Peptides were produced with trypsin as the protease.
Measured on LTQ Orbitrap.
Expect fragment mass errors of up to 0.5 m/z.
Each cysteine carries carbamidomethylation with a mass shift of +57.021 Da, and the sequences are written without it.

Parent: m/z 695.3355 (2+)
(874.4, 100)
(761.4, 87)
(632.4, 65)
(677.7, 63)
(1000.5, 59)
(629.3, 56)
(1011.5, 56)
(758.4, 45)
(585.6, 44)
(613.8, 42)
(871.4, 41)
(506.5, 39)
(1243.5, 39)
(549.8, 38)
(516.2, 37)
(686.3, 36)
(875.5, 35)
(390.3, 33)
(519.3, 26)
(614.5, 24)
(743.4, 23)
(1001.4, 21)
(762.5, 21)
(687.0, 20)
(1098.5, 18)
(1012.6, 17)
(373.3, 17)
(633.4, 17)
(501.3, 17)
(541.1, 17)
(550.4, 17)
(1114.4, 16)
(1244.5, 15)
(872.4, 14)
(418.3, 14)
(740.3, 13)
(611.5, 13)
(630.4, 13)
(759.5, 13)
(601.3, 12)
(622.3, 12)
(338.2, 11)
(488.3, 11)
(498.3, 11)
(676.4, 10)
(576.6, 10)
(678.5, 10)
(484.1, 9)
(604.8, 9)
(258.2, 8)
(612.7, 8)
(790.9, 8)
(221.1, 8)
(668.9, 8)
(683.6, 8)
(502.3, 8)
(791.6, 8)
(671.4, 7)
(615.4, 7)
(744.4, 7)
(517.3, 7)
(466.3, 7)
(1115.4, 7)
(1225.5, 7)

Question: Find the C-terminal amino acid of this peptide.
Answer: The residue is lysine (K).

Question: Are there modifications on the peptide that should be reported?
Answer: The answer is no.

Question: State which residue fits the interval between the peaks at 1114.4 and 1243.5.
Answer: Taking the difference yields 129.1, in agreement with glutamate (E), residue mass 129.0.

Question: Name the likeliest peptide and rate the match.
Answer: YGASHLELENEK
Certainty: very strong
Next best: n/a

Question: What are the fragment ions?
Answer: 221.1 b2+, 258.2 y2-H2O+, 390.3 y3+, 498.3 b5-H2O+, 501.3 y4-H2O+, 506.5 y8++, 516.2 b5+, 517.3 b5+ M+1, 519.3 y4+, 549.8 y9++, 585.6 y10++, 601.3 a6+, 613.8 y11++, 622.3 b11++, 629.3 b6+, 630.4 b6+ M+1, 632.4 y5+, 633.4 y5+ M+1, 686.3 parent-H2O++, 740.3 b7-H2O+, 758.4 b7+, 759.5 b7+ M+1, 761.4 y6+, 762.5 y6+ M+1, 871.4 b8+, 872.4 b8+ M+1, 874.4 y7+, 875.5 y7+ M+1, 1000.5 b9+, 1001.4 b9+ M+1, 1011.5 y8+, 1012.6 y8+ M+1, 1098.5 y9+, 1114.4 b10+, 1115.4 b10+ M+1, 1225.5 b11-H2O+, 1243.5 b11+, 1244.5 b11+ M+1

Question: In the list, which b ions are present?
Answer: b2, b5, b6, b7, b8, b9, b10 and b11.

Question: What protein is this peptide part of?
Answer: Eukaryotic translation initiation factor 3 subunit A (Os01g0120800, Q0JR43), residues 337 to 348.